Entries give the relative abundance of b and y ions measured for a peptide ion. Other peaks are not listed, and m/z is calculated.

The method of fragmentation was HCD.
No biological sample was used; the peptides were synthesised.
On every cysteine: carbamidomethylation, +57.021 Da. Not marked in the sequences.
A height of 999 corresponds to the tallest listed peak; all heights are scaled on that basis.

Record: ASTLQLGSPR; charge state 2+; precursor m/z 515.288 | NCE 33
159.076 <60> (b2), 175.119 <60> (y1), 260.124 <120> (b3),
272.172 <150> (y2), 329.188 <60> (y6^2), 359.204 <110> (y3),
373.208 <40> (b4), 385.730 <20> (y7^2), 416.225 <799> (y4),
501.267 <30> (b5), 529.309 <819> (y5), 614.351 <20> (b6),
657.368 <999> (y6), 770.452 <300> (y7), 871.500 <160> (y8),
958.532 <20> (y9)

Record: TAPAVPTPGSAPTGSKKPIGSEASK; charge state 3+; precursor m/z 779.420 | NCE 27
173.092 <20> (b2), 270.145 <10> (b3), 341.182 <80> (b4),
440.250 <120> (b5), 788.415 <30> (y8), 849.955 <240> (y18^2),
900.479 <40> (y19^2), 949.005 <999> (y20^2), 998.539 <40> (y21^2),
1034.058 <30> (y22^2), 1082.584 <40> (y23^2), 1386.759 <30> (y14)

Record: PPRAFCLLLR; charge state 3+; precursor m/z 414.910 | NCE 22
175.119 <20> (y1), 285.163 <10> (b5^2), 288.203 <40> (y2),
365.179 <70> (b6^2), 401.287 <90> (y3), 421.721 <40> (b7^2),
478.263 <20> (b8^2), 514.371 <60> (y4), 524.808 <20> (y8^2),
573.334 <999> (y9^2)